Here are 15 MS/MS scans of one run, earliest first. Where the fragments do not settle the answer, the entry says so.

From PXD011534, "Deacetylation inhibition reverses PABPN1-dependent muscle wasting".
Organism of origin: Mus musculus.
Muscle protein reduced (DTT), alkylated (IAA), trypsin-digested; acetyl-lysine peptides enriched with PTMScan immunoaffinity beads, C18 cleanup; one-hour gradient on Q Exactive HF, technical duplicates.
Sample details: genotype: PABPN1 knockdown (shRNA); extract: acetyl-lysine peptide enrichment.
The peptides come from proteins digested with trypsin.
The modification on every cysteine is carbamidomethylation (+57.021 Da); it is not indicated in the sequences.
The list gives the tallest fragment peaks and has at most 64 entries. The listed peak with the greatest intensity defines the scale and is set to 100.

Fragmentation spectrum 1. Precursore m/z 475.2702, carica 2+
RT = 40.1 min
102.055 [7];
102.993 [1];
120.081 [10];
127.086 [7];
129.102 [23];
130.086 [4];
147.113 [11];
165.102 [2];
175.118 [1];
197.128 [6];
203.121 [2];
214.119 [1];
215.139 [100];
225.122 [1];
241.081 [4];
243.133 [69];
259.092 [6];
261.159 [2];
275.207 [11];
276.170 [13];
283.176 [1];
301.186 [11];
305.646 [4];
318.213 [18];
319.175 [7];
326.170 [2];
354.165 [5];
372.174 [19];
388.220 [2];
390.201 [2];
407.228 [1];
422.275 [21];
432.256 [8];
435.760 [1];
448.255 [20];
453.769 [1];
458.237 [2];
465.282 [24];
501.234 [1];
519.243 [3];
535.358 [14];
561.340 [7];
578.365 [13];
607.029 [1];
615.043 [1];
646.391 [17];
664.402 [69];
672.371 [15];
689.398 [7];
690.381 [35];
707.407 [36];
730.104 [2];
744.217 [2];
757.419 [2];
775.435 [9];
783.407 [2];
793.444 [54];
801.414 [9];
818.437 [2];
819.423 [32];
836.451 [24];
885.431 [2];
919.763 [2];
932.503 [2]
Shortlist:
* IEEIFK(+43.01)K: 0.90
Elemental formula: C44H72N10O13; Protein match: Creatine kinase M-type (Ckm, P07310)
Annotation:
102.055 → immonium E
120.081 → immonium F
129.102 → y1-H2O
130.086 → y1-NH3
147.113 → y1
215.139 → a2
225.122 → b2-H2O
241.081 → internal EE-H2O
243.133 → b2
259.092 → internal EE
261.159 → internal IF
301.186 → y2-NH3
318.213 → y2
319.175 → internal FK(+43.01)
354.165 → b3-H2O
372.174 → b3
390.201 → internal EIF
448.255 → y3-NH3
465.282 → y3
519.243 → internal EEIF
561.340 → y4-NH3
578.365 → y4
689.398 → y5-H2O
690.381 → y5-NH3
707.407 → y5
818.437 → y6-H2O
819.423 → y6-NH3
836.451 → y6

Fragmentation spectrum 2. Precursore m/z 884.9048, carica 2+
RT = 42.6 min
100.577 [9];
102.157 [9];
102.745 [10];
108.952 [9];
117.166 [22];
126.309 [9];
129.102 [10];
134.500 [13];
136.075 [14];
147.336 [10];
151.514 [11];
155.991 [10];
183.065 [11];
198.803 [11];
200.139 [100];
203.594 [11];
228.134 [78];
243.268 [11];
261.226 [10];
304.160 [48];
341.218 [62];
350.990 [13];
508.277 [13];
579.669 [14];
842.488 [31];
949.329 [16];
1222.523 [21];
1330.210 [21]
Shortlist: unassigned

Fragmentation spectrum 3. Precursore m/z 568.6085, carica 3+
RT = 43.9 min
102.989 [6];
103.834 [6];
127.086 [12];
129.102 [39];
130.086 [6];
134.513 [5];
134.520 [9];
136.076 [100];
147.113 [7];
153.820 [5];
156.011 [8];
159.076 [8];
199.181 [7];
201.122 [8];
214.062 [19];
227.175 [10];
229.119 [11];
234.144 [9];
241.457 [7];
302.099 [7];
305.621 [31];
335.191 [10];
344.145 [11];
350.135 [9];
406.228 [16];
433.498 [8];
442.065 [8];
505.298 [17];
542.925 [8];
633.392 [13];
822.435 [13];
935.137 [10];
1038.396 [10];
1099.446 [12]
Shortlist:
* LDDAGEYTYK(+42.01)VATSK isolated at M+1: 0.99
Elemental formula: C75H115N17O28; Protein match: Titin (Ttn, A2ASS6)
Annotation:
129.102 → y1-H2O
130.086 → y1-NH3
136.076 → immonium Y
147.113 → y1
201.122 → a2
229.119 → b2
234.144 → y2
302.099 → internal DDA
335.191 → y3
344.145 → b3
350.135 → internal GEY
406.228 → y4
505.298 → y5

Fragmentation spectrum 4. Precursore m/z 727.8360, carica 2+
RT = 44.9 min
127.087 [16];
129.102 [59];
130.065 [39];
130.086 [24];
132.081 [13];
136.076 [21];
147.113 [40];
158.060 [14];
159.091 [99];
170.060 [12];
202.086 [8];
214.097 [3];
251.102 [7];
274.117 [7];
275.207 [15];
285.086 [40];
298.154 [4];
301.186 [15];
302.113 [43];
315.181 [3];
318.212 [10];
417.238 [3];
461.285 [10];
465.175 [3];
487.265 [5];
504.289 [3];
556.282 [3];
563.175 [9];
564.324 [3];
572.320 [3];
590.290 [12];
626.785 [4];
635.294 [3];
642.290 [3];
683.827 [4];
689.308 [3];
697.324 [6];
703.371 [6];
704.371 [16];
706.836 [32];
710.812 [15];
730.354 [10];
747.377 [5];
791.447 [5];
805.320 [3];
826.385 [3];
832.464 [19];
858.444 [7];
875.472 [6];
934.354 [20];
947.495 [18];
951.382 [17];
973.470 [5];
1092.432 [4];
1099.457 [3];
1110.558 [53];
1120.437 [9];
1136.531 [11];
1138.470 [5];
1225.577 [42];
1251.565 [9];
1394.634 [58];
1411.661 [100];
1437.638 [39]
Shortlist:
* WDYDKNEWK(+43.01)K: 0.90
Elemental formula: C67H91N17O20; Protein match: Cytochrome c oxidase subunit 4 isoform 1, mitochondrial (Cox4i1, P19783)
Annotation:
129.102 → y1-H2O
130.086 → y1-NH3
136.076 → immonium Y
147.113 → y1
159.091 → immonium W
274.117 → a2
301.186 → y2-NH3
302.113 → b2
318.212 → y2
465.175 → b3
487.265 → y3-NH3
504.289 → y3
730.354 → y5-NH3
747.377 → y5
805.320 → b6-NH3
858.444 → y6-NH3
875.472 → y6
934.354 → b7-NH3
951.382 → b7
973.470 → y7-NH3
1120.437 → b8-NH3
1136.531 → y8-NH3
1251.565 → y9-NH3

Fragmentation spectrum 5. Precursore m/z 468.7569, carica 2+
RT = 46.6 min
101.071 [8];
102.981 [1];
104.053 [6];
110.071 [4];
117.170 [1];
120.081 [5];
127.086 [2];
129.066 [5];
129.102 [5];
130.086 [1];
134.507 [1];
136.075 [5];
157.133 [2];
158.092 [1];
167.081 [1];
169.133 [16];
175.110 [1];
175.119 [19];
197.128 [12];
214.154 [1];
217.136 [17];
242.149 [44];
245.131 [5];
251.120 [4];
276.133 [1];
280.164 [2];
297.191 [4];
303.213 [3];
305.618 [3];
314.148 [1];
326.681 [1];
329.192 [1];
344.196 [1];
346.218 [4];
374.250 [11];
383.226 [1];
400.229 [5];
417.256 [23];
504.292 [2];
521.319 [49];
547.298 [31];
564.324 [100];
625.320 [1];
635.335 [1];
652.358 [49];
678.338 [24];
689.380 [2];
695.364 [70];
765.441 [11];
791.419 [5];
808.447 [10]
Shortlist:
* GALMFAK(+43.01)R: 0.90
Elemental formula: C41H69N13O10S; Protein match: Synaptopodin-2 (Synpo2, Q91YE8)
Annotation:
101.071 → a2
104.053 → immonium M
120.081 → immonium F
129.066 → b2
158.092 → y1-NH3
175.119 → y1
214.154 → a3
217.136 → internal LM-CO
242.149 → b3
245.131 → internal LM
329.192 → y2-NH3
346.218 → y2
400.229 → y3-NH3
417.256 → y3
547.298 → y4-NH3
564.324 → y4
678.338 → y5-NH3
695.364 → y5
791.419 → y6-NH3
808.447 → y6

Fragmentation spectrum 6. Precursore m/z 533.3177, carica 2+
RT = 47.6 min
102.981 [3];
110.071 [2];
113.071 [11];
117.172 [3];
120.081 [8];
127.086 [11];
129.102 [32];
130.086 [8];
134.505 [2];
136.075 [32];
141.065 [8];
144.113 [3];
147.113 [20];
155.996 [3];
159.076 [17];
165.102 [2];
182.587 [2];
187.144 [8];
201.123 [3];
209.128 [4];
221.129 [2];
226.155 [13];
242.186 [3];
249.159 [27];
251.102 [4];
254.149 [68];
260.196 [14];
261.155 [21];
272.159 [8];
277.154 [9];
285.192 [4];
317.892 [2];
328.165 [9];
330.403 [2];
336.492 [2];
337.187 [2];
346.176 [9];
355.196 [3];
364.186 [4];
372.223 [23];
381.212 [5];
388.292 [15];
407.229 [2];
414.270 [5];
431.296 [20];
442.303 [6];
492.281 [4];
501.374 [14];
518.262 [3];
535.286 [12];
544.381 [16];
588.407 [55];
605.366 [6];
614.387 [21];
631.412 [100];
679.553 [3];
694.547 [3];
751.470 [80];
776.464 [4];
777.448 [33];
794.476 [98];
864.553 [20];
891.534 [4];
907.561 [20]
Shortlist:
* GTLYSLK(+43.01)IK: 0.90
Elemental formula: C49H84N12O14; Protein match: Titin (Ttn, A2ASS6)
Annotation:
129.102 → y1-H2O
130.086 → y1-NH3
136.075 → immonium Y
141.065 → b2-H2O
147.113 → y1
159.076 → b2
201.123 → internal SL
242.186 → y2-H2O
249.159 → internal LY-CO
251.102 → internal YS
254.149 → b3-H2O
260.196 → y2
272.159 → b3
277.154 → internal LY
285.192 → internal LK(+43.01)
346.176 → internal LYS-H2O
364.186 → internal LYS
372.223 → internal SLK(+43.01)
414.270 → y3-NH3
431.296 → y3
535.286 → internal YSLK(+43.01)
544.381 → y4
614.387 → y5-NH3
631.412 → y5
776.464 → y6-H2O
777.448 → y6-NH3
794.476 → y6
907.561 → y7

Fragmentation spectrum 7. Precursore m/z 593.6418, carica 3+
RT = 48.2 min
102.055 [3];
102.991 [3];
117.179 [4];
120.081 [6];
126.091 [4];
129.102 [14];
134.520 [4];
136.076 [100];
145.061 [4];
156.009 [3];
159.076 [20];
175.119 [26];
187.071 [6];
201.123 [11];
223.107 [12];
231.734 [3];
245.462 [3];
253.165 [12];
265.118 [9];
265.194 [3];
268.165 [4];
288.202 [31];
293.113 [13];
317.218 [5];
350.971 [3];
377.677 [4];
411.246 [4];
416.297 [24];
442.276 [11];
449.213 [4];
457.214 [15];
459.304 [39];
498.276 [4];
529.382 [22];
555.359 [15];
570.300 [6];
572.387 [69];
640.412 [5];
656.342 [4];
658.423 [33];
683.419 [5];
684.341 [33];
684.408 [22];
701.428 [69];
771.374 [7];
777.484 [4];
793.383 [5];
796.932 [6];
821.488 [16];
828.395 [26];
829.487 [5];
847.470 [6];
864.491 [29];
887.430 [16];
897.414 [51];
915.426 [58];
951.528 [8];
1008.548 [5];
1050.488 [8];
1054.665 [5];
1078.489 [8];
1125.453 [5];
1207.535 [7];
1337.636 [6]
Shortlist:
* DANRLNSGSYELK(+43.01)LR: 0.90
Elemental formula: C74H123N25O26; Protein match: Titin (Ttn, A2ASS6)
Annotation:
102.055 → immonium E
136.076 → immonium Y
145.061 → internal SG
159.076 → a2
175.119 → y1
187.071 → b2
265.118 → internal YE-CO
288.202 → y2
293.113 → internal YE
377.677 → b7-NH3^2+
442.276 → y3-NH3
449.213 → b9-H2O^2+
457.214 → b4
459.304 → y3
498.276 → internal NRLN
555.359 → y4-NH3
570.300 → b5
572.387 → y4
656.342 → a6
683.419 → y5-H2O
684.341 → b6
684.408 → y5-NH3
701.428 → y5
771.374 → b7
796.932 → y13^2+
828.395 → b8
847.470 → y6-NH3
864.491 → y6
887.430 → a9
897.414 → b9-H2O
915.426 → b9
951.528 → y7
1008.548 → y8
1050.488 → a10
1078.489 → b10
1207.535 → b11

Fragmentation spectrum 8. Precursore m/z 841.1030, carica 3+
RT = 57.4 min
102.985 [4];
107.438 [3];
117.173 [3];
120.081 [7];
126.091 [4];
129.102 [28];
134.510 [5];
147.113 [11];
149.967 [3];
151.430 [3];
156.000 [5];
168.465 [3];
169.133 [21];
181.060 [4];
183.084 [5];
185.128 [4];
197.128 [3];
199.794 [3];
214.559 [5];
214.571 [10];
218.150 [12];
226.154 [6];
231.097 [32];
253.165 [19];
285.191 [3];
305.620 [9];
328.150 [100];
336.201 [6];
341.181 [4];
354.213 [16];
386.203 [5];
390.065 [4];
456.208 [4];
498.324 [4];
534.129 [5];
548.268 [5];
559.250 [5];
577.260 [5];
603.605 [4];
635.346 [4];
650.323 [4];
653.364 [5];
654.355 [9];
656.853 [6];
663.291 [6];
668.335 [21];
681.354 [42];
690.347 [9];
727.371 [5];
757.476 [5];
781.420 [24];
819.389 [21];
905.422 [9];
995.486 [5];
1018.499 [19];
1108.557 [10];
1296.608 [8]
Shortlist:
* ERIEAQNKPFDAK(+42.01)SSVFVVDAK isolated at M+1: 0.20
* ERIEAQNK(+42.01)PFDAKSSVFVVDAK isolated at M+1: 0.15
* ERIEAQN(+0.98)K(+42.01)PFDAKSSVFVVDAK: 0.10
* another sequence or form: 0.55
Annotation for the first candidate:
120.081 → immonium F
126.091 → immonium K(ac)-NH3
129.102 → y1-H2O
147.113 → y1
218.150 → y2
727.371 → b6

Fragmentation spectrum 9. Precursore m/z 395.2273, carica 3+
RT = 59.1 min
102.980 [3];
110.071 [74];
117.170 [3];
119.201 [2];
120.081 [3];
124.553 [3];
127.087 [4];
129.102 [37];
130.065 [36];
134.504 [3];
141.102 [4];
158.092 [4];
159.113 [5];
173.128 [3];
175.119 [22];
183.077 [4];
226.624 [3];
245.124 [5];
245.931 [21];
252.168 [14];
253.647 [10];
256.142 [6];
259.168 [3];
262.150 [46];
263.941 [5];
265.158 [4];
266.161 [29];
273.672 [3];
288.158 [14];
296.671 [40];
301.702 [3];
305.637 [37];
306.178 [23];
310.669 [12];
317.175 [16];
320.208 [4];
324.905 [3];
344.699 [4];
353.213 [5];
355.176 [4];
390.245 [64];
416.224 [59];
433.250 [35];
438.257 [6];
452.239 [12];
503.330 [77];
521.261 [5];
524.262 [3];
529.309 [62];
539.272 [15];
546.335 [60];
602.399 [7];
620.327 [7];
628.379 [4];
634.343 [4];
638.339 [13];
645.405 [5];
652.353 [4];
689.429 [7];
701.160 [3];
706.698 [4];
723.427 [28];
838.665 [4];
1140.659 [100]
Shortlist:
* HKWSVLK(+43.01)SR: 0.90
Elemental formula: C53H86N18O13; Protein match: Cytochrome c1, heme protein, mitochondrial (Cyc1, Q9D0M3)
Annotation:
110.071 → immonium H
158.092 → y1-NH3
175.119 → y1
226.624 → b3^2+
245.124 → y2-NH3
262.150 → y2
265.158 → y4-NH3^2+
266.161 → b2
273.672 → y4^2+
310.669 → b5-H2O^2+
416.224 → y3-NH3
433.250 → y3
452.239 → b3
521.261 → b4-H2O
529.309 → y4-NH3
539.272 → b4
546.335 → y4
620.327 → b5-H2O
628.379 → y5-NH3
638.339 → b5
645.405 → y5

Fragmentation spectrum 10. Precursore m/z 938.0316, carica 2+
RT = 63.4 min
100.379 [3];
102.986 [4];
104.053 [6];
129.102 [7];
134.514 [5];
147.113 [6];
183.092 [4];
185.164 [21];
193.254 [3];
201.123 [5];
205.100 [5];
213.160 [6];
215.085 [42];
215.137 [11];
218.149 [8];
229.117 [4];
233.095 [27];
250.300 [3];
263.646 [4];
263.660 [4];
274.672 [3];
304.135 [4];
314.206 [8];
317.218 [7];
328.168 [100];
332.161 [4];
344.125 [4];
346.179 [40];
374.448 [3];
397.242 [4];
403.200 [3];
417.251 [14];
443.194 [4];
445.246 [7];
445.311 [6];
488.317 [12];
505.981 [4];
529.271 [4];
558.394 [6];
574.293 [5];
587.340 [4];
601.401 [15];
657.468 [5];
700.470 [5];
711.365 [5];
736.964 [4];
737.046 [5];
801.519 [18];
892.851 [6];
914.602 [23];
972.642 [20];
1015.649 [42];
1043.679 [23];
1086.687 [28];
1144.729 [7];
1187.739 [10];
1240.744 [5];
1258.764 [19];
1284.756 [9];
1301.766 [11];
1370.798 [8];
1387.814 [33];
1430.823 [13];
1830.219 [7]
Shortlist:
* MTLVENTATLTVLK(+43.01)VAK: 0.90
Elemental formula: C82H147N21O26S; Protein match: Titin (Ttn, A2ASS6)
Annotation:
104.053 → immonium M
129.102 → y1-H2O
147.113 → y1
185.164 → internal LV-CO
201.123 → y2-NH3
205.100 → a2
213.160 → internal LV
215.085 → b2-H2O
215.137 → internal TL
218.149 → y2
229.117 → internal VE
233.095 → b2
314.206 → internal TLV
317.218 → y3
328.168 → b3-H2O
346.179 → b3
417.251 → a4
445.246 → b4
488.317 → y4
574.293 → b5
601.401 → y5
700.470 → y6
801.519 → y7
914.602 → y8
1015.649 → y9
1086.687 → y10
1187.739 → y11
1284.756 → y12-NH3
1301.766 → y12
1430.823 → y13

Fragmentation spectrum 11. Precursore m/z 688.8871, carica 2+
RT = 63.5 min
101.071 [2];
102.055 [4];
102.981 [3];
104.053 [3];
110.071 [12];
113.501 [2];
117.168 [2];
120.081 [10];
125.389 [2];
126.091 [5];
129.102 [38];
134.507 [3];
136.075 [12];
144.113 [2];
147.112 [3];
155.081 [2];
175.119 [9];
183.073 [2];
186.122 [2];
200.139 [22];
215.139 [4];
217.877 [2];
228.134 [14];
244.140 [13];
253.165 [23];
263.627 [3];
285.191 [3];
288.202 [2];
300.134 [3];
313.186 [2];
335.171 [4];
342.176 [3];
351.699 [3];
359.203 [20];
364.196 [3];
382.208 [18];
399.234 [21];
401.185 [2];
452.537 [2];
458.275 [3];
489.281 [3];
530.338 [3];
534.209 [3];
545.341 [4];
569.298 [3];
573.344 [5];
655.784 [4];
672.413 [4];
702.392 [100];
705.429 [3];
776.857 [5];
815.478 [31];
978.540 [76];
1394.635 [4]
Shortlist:
* NLK(+42.01)YLPFVPSR isolated at M+1: 0.99
Elemental formula: C66H102N16O16; Protein match: Fibromodulin (Fmod, P50608)
Annotation:
120.081 → immonium F
126.091 → immonium K(ac)-NH3
136.075 → immonium Y
175.119 → y1
200.139 → a2
228.134 → b2
244.140 → y2-H2O
342.176 → y3-NH3
351.699 → y6^2+
359.203 → y3
399.234 → y7-H2O^2+
458.275 → y4
702.392 → y6
815.478 → y7
978.540 → y8

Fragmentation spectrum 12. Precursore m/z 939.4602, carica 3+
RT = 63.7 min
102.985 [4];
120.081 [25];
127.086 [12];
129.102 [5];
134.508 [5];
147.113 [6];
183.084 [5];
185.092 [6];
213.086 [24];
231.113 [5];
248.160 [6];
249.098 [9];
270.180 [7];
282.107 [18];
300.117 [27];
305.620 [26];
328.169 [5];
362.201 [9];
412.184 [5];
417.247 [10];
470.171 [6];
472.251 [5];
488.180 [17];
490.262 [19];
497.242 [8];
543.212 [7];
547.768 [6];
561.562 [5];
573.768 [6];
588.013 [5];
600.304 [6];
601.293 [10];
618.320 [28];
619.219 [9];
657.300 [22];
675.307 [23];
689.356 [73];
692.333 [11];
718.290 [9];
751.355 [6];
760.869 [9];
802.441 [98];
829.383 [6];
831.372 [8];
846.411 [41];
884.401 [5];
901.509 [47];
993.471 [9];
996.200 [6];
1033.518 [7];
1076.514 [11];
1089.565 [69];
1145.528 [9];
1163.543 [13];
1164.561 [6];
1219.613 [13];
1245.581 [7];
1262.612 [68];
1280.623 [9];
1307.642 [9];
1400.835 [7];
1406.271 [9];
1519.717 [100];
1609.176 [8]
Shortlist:
* QHPDTIK(+42.01)FTSVPDSMGMVLAQQNTK isolated at M+1: 0.98
Elemental formula: C121H195N33O40S2
Annotation:
120.081 → immonium F
129.102 → y1-H2O
147.113 → y1
185.092 → internal PD-CO
213.086 → internal PD
248.160 → y2
249.098 → b2-NH3
282.107 → internal PDS-H2O
300.117 → internal PDS
362.201 → y3
472.251 → y4-H2O
488.180 → internal PDSMG
490.262 → y4
600.304 → y5-H2O
601.293 → y5-NH3
618.320 → y5
619.219 → internal PDSMGM
675.307 → b6-NH3
689.356 → y6
692.333 → b6
751.355 → y14-H2O^2+
802.441 → y7
901.509 → y8
1089.565 → y10
1307.642 → y12
1519.717 → y14

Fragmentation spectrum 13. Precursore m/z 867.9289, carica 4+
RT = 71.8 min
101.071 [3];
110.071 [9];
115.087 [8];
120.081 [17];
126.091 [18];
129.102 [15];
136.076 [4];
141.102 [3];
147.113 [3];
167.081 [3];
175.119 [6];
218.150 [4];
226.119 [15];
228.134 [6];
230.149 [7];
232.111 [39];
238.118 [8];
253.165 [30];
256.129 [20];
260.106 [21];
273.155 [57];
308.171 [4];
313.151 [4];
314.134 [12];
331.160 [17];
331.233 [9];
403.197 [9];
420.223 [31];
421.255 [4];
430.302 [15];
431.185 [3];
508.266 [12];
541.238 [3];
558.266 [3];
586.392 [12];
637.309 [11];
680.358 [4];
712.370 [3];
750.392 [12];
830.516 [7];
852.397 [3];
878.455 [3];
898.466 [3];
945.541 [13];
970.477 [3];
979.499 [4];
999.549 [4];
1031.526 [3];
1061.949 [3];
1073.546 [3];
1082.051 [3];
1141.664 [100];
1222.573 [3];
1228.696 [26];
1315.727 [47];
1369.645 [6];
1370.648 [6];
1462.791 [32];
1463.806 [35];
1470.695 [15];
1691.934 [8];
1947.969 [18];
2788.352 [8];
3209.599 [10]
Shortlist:
* CVIK(+42.01)HPNGTQETILLN(+0.98)HTFNETQIEWFR: 0.55
* CVIK(+42.01)HPN(+0.98)GTQETILLNHTFNETQIEWFR: 0.25
* CVIK(+42.01)HPNGTQETILLNHTFNETQIEWFR isolated at M+1: 0.05
Protein match: Aconitate hydratase, mitochondrial (Aco2, Q99KI0)
Annotation for the first candidate:
101.071 → immonium Q
110.071 → immonium H
120.081 → immonium F
126.091 → immonium K(ac)-NH3
175.119 → y1
232.111 → a2
260.106 → b2
421.255 → internal IK(+42.01)H
508.266 → y3
637.309 → y4
680.358 → b5
750.392 → y5
878.455 → y6
979.499 → y7
1031.526 → y16^2+
1073.546 → y17-NH3^2+
1082.051 → y17^2+
1222.573 → y9
1369.645 → y10
1370.648 → y10 M+1
1470.695 → y11
3209.599 → y26

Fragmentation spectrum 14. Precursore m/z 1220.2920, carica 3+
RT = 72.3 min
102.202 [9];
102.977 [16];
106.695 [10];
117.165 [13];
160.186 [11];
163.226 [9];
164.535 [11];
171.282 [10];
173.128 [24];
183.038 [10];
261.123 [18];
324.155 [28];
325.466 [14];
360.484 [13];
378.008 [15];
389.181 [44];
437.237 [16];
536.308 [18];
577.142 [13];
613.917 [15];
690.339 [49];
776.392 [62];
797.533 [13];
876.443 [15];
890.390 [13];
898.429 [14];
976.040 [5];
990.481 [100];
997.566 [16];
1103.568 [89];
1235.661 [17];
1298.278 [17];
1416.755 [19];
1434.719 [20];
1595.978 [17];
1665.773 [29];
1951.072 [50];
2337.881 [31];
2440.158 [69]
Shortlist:
* KDALANYPNFTSVEDPPEIVLAK(+42.01)INSVNQSDVK isolated at M+1: 0.55
* another sequence or form: 0.45
Annotation:
324.155 → internal PPE
437.237 → internal PPEI
536.308 → internal PPEIV
690.339 → y6
776.392 → b7
876.443 → y8
990.481 → y9
1103.568 → y10
1665.773 → b15

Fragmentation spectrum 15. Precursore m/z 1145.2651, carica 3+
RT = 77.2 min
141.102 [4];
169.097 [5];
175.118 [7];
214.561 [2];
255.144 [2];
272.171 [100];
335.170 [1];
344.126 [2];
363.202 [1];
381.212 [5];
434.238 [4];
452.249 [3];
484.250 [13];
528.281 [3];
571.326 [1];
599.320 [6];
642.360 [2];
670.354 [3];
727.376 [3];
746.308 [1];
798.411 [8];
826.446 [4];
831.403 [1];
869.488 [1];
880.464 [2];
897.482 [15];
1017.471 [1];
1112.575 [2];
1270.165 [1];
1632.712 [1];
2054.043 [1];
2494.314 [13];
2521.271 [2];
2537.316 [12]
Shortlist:
* APPSVFAQVPQAPPVLVFK(+42.01)LTADFRDDPDPR isolated at M+1: 0.80
* APPSVFAQVPQ(+0.98)APPVLVFK(+42.01)LTADFRDDPDPR: 0.10
Protein match: Aspartate aminotransferase, cytoplasmic (Got1, P05201)
Annotation for the first candidate:
141.102 → a2
169.097 → b2
175.118 → y1
255.144 → y2-NH3
272.171 → y2
335.170 → b4-H2O
381.212 → internal PPSV
434.238 → b5-H2O
452.249 → b5
484.250 → y4
528.281 → internal PPSVF
571.326 → a6
599.320 → b6
642.360 → a7
670.354 → b7
798.411 → b8
869.488 → a9
897.482 → b9
1017.471 → y8